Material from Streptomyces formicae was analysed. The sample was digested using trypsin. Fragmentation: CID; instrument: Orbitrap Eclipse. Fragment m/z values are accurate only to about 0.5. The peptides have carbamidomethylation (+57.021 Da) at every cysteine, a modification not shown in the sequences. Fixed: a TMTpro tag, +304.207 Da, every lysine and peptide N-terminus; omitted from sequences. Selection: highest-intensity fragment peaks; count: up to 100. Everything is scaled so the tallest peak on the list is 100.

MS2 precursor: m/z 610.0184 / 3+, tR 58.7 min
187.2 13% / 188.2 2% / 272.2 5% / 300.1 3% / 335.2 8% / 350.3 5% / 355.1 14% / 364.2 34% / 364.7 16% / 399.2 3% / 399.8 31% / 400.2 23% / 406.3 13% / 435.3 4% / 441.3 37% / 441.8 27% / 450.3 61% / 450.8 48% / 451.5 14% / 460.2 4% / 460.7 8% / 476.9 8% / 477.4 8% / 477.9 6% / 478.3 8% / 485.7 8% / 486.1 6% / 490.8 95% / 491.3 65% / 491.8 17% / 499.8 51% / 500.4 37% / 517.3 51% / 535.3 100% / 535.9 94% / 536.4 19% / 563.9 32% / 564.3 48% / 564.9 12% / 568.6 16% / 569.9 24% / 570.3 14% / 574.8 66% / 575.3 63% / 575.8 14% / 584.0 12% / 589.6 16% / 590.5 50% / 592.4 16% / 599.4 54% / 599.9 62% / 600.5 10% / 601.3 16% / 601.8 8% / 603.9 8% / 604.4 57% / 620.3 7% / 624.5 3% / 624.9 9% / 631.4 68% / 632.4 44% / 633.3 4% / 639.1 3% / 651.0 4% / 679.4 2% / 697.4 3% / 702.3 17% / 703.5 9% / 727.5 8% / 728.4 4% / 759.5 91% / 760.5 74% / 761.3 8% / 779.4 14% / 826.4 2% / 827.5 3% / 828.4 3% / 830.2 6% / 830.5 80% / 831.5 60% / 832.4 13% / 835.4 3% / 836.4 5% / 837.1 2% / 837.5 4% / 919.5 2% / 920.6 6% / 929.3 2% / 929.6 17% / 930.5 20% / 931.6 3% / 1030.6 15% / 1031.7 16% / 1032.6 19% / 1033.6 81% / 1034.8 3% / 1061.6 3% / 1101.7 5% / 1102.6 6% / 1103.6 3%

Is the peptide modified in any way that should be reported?
Negative.

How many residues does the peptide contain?
The peptide is 15 residues long.

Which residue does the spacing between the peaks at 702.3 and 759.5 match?
Between the peaks lies a gap of 57.2, matching glycine (G), for which the residue mass is 57.0.

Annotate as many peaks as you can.
272.2 y2, 364.2 b4++, 399.8 b5++, 435.3 y3, 450.3 b6++, 451.5 y13+++, 477.4 b2, 499.8 b7++, 535.3 b8++, 563.9 b9++, 590.5 b3, 599.4 b10++, 604.4 parent-H2O+++, 631.4 y5, 702.3 y6, 703.5 y6 isotope, 727.5 b4, 728.4 b4 isotope, 759.5 y7, 779.4 b13++, 827.5 b14++, 830.5 y8, 929.6 y9, 1030.6 y10, 1101.7 y11

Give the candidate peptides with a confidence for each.
ATLHATVAGAPVYPR
Conf.: very strong, 99%

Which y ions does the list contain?
y2, y3, y5, y6, y7, y8, y9, y10, y11 and y13.

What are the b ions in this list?
b2, b3, b4, b5, b6, b7, b8, b9, b10, b13 and b14.

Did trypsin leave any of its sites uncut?
No missed sites.

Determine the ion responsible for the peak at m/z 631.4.
The ion y5 accounts for m/z 631.4: the last 5 residues (PVYPR), charge 1+.